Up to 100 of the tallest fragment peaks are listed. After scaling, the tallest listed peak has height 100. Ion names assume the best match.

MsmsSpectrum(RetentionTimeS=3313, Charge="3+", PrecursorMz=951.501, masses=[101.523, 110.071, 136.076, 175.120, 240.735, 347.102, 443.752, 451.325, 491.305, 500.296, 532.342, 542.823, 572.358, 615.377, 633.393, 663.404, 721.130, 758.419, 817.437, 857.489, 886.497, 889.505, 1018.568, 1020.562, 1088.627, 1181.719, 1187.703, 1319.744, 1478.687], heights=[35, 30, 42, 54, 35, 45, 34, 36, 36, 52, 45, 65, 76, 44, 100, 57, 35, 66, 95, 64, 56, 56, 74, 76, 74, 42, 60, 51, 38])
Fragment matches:
175.120,y1 +R
572.358,y5
758.419,y7 +AD
857.489,y8 +V
1020.562,y9 +Y
532.342,b2 +[TMTpro]-LN
633.393,b3 +T
1088.627,b8
1187.703,b9 +V
615.377,b3-H2O
886.497,b6-H2O
347.102,C[Carbamidomethyl]AD internal
136.076,imm Y
Putative IDs:
#1 [TMTpro]-LNTPSSLAVC[Carbamidomethyl]ADGELYVADLGNIR	90%
Share of listed intensity explained: 51% | Bonds covered: 9 of 23 | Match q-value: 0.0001 | Organism: Mus musculus | Neutral mass: 2851.481 Da | Order not shown by the fragments: L1-N2, P4-A8, C10-L15, A18-D19, L20-I23

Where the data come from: Source organism: Mus musculus. Sample details: material: medial prefrontal cortex. The digestion used trypsin. The instrument in this experiment was Orbitrap Fusion Lumos.